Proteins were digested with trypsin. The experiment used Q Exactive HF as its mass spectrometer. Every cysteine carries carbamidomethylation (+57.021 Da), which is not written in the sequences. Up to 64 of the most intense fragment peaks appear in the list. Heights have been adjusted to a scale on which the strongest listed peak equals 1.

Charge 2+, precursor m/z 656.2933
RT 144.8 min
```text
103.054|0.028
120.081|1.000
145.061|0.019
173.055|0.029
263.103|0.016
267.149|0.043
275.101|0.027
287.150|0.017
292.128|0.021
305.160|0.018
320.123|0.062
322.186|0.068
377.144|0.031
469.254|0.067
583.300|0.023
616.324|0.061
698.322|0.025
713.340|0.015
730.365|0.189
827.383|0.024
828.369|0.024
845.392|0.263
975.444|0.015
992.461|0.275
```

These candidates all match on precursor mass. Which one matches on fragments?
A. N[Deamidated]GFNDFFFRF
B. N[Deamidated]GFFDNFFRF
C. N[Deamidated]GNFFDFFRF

B, sequence N[Deamidated]GFFDNFFRF.

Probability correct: 98%
Fragment ions:
- immonium F, 120.081
- a2, 145.061
- b2, 173.055
- int. FD, 263.103
- a3, 292.128
- y2-NH3, 305.160
- b3, 320.123
- y2, 322.186
- int. FDN, 377.144
- y3, 469.254
- y4, 616.324
- y5-NH3, 713.340
- y5, 730.365
- y6-H2O, 827.383
- y6-NH3, 828.369
- y6, 845.392
- y7, 992.461